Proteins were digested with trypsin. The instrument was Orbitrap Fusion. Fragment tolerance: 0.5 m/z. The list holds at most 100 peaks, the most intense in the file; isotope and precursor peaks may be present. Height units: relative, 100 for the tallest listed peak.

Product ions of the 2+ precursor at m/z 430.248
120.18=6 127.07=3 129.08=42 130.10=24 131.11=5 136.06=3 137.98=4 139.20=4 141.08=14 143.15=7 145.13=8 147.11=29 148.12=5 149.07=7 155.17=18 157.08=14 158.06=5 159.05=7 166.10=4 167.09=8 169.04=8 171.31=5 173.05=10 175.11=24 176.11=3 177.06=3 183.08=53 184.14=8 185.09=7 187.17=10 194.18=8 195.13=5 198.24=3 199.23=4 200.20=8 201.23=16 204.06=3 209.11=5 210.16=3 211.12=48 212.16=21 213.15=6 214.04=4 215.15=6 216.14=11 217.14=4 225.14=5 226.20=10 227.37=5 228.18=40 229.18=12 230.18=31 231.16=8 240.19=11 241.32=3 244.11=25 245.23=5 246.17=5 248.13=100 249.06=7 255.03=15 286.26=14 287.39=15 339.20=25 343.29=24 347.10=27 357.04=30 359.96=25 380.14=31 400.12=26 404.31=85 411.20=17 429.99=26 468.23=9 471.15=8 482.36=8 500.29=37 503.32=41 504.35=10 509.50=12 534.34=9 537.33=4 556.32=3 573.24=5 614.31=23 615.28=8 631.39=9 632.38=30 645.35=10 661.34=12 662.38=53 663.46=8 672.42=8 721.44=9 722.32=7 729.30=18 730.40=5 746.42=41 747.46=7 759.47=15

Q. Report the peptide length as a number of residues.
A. 8 residues long.

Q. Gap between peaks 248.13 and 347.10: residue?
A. The separation is 98.97, consistent with valine (V) at residue mass 99.07.

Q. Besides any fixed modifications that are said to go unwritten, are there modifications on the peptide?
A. No, nothing to report.

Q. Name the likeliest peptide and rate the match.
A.
  LNEVGVTK (confidence 99%)

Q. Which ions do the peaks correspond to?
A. 248.13: y2 | 404.31: y4 | 211.12: b2-NH3 | 129.08: y1-H2O | 746.42: y7 | 503.32: y5 | 228.18: b2 | 230.18: y2-H2O | 632.38: y6 | 357.04: b3 | 147.11: y1 | 347.10: y3 | 339.20: b3-H2O | 614.31: y6-H2O | 504.35: y5 isotope | 200.20: a2 | 747.46: y7 isotope

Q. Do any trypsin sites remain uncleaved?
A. No.

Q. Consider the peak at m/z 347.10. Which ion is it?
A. Ion y3 is the peak at m/z 347.10: the last 3 residues (VTK), charge 1+.

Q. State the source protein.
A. Glucanase (celA, I7GG38), residues 212 to 219 (not unique: other genes encoding it, 1).

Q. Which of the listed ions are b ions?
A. b2 and b3.